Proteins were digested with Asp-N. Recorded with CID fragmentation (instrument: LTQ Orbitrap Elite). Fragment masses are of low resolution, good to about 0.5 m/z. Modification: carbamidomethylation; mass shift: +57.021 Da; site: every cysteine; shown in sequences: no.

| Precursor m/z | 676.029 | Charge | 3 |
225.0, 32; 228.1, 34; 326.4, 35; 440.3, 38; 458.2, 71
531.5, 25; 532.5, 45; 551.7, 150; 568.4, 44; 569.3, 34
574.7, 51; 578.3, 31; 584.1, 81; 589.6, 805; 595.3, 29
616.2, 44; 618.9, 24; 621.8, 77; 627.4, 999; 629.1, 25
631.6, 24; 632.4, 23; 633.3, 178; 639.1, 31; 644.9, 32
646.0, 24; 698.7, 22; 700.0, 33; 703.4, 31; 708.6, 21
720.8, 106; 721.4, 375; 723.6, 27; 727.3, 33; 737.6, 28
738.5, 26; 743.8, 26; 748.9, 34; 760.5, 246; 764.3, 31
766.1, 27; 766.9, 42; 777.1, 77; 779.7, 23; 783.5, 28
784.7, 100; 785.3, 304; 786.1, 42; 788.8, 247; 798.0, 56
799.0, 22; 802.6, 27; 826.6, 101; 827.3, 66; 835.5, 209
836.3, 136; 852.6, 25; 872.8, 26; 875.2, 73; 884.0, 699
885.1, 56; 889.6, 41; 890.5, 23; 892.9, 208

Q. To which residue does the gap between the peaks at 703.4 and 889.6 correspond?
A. A gap of 186.2 fits tryptophan (W), residue mass 186.1.

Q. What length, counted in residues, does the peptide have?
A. Number of residues: 17.

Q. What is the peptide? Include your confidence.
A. (+42.01)-SLNTQIPEVLWAQRSNK
Posterior probability: 99%

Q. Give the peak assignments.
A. 721.4 [y12++], 785.3 [y13++], 835.5 [y14++], 892.9 [y15++], 633.3 [y16+++], 551.7 [y9++ or y14-H2O+++], 826.6 [y14-H2O++], 458.2 [b4], 889.6 [y7], 703.4 [y6], 890.5 [y7 isotope]